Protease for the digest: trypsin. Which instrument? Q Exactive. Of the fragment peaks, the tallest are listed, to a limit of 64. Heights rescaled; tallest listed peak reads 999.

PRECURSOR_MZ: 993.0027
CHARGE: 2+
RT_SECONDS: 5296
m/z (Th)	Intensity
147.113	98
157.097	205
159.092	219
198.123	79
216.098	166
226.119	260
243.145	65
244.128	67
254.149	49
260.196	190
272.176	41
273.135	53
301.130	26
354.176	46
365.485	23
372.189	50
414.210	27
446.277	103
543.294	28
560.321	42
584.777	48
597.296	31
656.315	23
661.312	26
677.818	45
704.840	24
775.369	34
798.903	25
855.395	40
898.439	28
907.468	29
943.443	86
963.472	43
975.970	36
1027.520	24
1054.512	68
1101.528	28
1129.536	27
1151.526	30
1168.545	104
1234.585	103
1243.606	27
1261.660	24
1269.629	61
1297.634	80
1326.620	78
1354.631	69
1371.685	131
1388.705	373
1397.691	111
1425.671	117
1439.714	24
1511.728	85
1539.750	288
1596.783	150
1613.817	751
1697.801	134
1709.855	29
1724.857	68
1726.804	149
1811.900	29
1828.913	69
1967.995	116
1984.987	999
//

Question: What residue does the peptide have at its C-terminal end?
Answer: K (lysine).

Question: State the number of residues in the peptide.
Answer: It has 17 residues.

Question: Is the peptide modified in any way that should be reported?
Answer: No.

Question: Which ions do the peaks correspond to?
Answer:
y1: 147.113
y2: 260.196
y3: 446.277
y4: 560.321
y11: 1388.705
y13: 1613.817
y15: 1828.913
b2: 157.097
b3: 244.128
b4: 372.189
b6: 597.296
b9: 907.468
b12: 1297.634
b13: 1425.671
b14: 1539.750
y4-NH3: 543.294
y11-NH3: 1371.685
y13-NH3: 1596.783
y13-NH3++: 798.903
y14-NH3: 1724.857
y15-NH3: 1811.900
b3-H2O: 226.119
b4-H2O: 354.176
b13-NH3++: 704.840
a12: 1269.629
a13: 1397.691
a14: 1511.728
parent: 1984.987
int(SQ): 216.098
int(NW-CO): 273.135
int(NW): 301.130
int(NWL): 414.210
imm W: 159.092

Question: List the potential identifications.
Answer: GVSQPQPGRENFQNWLK (confidence 99%)